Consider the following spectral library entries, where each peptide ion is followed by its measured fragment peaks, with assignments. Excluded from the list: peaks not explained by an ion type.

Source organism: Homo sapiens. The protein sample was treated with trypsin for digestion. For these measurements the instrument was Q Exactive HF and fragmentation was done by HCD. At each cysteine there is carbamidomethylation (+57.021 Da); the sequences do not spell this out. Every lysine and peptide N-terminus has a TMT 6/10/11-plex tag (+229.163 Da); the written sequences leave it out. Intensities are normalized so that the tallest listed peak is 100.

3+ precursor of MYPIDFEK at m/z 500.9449
120.081|56.74 immonium F;136.076|11.08 immonium Y;183.149|5.84 PI-CO internal;211.144|1.45 PI internal;230.170|44.46 cleaved tag;235.108|14.29 DF-CO internal;244.157|1.23 y_2-H2O++;249.123|2.81 FE-CO internal
263.103|1.04 DF internal;277.118|1.07 FE internal;326.171|5.02 PID internal;333.215|17.87 a_1;359.249|1.32 y_1-NH3;361.210|63.48 b_1;376.275|43.24 y_1;487.308|7.43 y_2-H2O
496.279|22.97 a_2;505.318|27.86 y_2;524.274|100.00 b_2;621.327|3.73 b_3;652.387|12.73 y_3;706.416|2.84 a_4;734.410|2.87 b_4;749.403|1.67 y_4-H2O
767.413|11.10 y_4;849.438|9.34 b_5
Match confidence: 0.99

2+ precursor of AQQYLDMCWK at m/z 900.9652
136.076|10.10 immonium Y;159.092|5.27 immonium W;230.170|100.00 cleaved tag;273.212|16.47 a_1;301.207|23.93 b_1;376.276|33.40 y_1;392.181|2.95 YLD internal;401.271|4.66 a_2
429.266|21.53 b_2;529.331|7.50 a_3;557.325|22.23 b_3;562.355|9.23 y_2;692.393|9.25 a_4;720.387|12.46 b_4;722.387|9.62 y_3;833.471|5.79 b_5
853.426|10.20 y_4;931.473|3.67 b_6-NH3;948.499|20.96 b_6;968.453|5.06 y_5;1079.540|3.52 b_7;1081.536|2.91 y_6
Match confidence: 0.99